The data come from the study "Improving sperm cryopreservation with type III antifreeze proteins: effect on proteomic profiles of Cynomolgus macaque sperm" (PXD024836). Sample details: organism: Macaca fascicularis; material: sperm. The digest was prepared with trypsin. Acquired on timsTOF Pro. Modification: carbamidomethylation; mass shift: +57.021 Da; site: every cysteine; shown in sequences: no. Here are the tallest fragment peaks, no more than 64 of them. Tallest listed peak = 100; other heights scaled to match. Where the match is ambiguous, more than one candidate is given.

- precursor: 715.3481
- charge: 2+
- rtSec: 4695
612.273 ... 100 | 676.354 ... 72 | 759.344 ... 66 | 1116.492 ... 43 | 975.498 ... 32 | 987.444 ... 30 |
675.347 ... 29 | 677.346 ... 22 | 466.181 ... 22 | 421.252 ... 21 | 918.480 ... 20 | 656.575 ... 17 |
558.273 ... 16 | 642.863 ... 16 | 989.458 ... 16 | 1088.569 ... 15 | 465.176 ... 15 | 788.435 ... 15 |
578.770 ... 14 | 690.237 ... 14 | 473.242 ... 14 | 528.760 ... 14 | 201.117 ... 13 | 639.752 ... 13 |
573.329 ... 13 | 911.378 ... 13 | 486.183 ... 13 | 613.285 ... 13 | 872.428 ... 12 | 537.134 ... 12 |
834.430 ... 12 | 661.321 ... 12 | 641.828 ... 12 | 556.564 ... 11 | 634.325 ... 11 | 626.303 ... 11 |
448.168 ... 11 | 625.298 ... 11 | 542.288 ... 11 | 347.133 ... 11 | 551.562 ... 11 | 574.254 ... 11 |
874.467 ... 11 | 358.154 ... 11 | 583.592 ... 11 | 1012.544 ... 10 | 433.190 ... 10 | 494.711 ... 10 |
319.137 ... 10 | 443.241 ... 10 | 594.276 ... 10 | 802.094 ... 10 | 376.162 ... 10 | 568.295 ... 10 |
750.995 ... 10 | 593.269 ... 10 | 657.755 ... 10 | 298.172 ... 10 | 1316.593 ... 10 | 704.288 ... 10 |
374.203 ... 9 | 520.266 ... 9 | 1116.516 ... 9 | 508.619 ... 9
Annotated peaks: {"b4": 443.241, "b5": 558.273, "y5-H2O": 594.276, "y5": 612.273, "y6": 759.344, "y7": 872.428, "y8": 987.444, "y9": 1116.492, "y11": 1316.593}
Peptide call: LSLEDLFFGCTK, probability 0.90
Error: -10.0 ppm; Backbone bonds with an ion: 6 of 11; Residues the ladder does not order: S2-L3, F8-K12